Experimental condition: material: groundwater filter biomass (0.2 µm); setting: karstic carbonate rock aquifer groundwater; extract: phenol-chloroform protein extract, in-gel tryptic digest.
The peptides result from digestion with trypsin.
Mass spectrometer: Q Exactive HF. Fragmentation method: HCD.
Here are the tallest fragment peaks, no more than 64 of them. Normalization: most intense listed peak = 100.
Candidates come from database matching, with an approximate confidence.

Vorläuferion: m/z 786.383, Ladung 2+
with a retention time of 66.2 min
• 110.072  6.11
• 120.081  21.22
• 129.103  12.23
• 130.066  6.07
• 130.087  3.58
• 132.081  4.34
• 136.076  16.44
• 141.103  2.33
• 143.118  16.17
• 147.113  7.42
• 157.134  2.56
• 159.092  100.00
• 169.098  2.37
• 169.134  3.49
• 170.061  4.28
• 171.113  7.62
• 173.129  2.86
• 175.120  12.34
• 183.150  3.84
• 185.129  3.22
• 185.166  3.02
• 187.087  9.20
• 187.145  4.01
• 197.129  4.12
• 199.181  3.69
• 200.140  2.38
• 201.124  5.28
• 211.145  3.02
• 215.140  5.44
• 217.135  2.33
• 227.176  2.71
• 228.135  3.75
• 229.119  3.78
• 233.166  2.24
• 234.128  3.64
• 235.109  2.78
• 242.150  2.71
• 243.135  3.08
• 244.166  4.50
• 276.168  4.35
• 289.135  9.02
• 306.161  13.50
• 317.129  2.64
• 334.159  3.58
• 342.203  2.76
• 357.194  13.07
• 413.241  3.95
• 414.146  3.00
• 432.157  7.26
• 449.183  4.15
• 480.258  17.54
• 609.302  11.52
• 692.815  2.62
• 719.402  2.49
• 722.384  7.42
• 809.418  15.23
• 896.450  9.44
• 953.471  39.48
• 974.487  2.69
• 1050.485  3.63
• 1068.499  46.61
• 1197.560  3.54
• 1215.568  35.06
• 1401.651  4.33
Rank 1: GIWFDGSSIEGFTR - almost certain, 99%
Modifications: none; Intensity explained: 71%; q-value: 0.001; Residues whose order the peaks leave open: G1-I2, G11-F12
Marked peaks:
mz,ion
120.081,immonium F
143.118,a2
159.092,immonium W
171.113,b2
173.129,internal-SI-CO
175.120,y1
201.124,internal-SI
215.140,internal-IE-CO
243.135,internal-IE
276.168,y2
306.161,internal-WF-CO
334.159,internal-WF
357.194,b3
449.183,internal-WFD
480.258,y4
609.302,y5
692.815,y12-NH3++
722.384,y6
809.418,y7
896.450,y8
953.471,y9
1050.485,y10-H2O
1068.499,y10
1197.560,y11-H2O
1215.568,y11
1401.651,y12